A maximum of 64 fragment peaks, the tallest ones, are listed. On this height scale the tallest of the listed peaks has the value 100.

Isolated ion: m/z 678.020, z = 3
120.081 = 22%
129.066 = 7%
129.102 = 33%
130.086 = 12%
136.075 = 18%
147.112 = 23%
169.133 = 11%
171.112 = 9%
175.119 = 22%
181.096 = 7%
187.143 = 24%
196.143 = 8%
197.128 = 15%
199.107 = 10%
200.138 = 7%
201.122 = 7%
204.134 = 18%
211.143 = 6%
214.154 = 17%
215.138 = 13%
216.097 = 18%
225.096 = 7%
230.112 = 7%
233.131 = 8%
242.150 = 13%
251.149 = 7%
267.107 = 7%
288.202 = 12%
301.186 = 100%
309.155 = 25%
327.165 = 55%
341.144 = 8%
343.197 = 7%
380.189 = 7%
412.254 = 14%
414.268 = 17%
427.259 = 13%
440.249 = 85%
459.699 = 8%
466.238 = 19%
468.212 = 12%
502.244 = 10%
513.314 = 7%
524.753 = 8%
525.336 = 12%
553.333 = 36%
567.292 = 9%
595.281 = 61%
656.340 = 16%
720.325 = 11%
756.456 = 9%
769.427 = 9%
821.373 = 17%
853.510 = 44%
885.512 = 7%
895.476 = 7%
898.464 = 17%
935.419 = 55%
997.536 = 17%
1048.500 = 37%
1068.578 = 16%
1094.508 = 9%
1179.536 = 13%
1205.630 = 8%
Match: SQIHEPENLMPTQIIPGK [0.99]
Theoretical neutral mass: 2031.0459 Da | Matched intensity: 70% | Protein: Lysine-specific demethylase 3A (Kdm3a, Q6PCM1) | Location: 712-729 | Observed mass: 2031.038 Da | Stretches of unproven order: S1-Q2, I3-H4, P6-E7, T12-I14
Annotation:
120.081 = 22% [?]
129.066 = 7% [?]
129.102 = 33% [y(1)-H2O]
130.086 = 12% [y(1)-NH3]
136.075 = 18% [?]
147.112 = 23% [y(1)]
169.133 = 11% [?]
171.112 = 9% [internal PT-CO]
175.119 = 22% [?]
181.096 = 7% [internal PT-H2O]
187.143 = 24% [?]
196.143 = 8% [?]
197.128 = 15% [?]
199.107 = 10% [internal PT]
200.138 = 7% [?]
201.122 = 7% [?]
204.134 = 18% [y(2)]
211.143 = 6% [internal IP]
214.154 = 17% [internal QI-CO]
215.138 = 13% [?]
216.097 = 18% [b(2)]
225.096 = 7% [?]
230.112 = 7% [internal TQ]
233.131 = 8% [?]
242.150 = 13% [internal QI]
251.149 = 7% [internal IH]
267.107 = 7% [internal HE]
288.202 = 12% [?]
301.186 = 100% [y(3)]
309.155 = 25% [internal PTQ-H2O]
327.165 = 55% [internal PTQ]
341.144 = 8% [internal PEN]
343.197 = 7% [internal TQI]
380.189 = 7% [internal IHE]
412.254 = 14% [?]
414.268 = 17% [y(4)]
427.259 = 13% [y(8)++]
440.249 = 85% [internal PTQI]
459.699 = 8% [b(8)-NH3++]
466.238 = 19% [b(4)]
468.212 = 12% [b(8)++]
502.244 = 10% [?]
513.314 = 7% [?]
524.753 = 8% [b(9)++]
525.336 = 12% [?]
553.333 = 36% [internal PTQII]
567.292 = 9% [?]
595.281 = 61% [b(5)]
656.340 = 16% [?]
720.325 = 11% [?]
756.456 = 9% [y(7)]
769.427 = 9% [?]
821.373 = 17% [b(7)]
853.510 = 44% [y(8)]
885.512 = 7% [?]
895.476 = 7% [?]
898.464 = 17% [?]
935.419 = 55% [b(8)]
997.536 = 17% [?]
1048.500 = 37% [b(9)]
1068.578 = 16% [?]
1094.508 = 9% [?]
1179.536 = 13% [b(10)]
1205.630 = 8% [?]

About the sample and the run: Sampled organism(s): Mus musculus. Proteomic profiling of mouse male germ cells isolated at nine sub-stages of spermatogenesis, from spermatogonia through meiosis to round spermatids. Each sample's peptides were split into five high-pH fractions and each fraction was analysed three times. Experimental condition: material: male germ cells; fraction: fraction 3. The proteins underwent trypsin digestion. The instrument in this experiment was Q Exactive HF; ions were fragmented by HCD.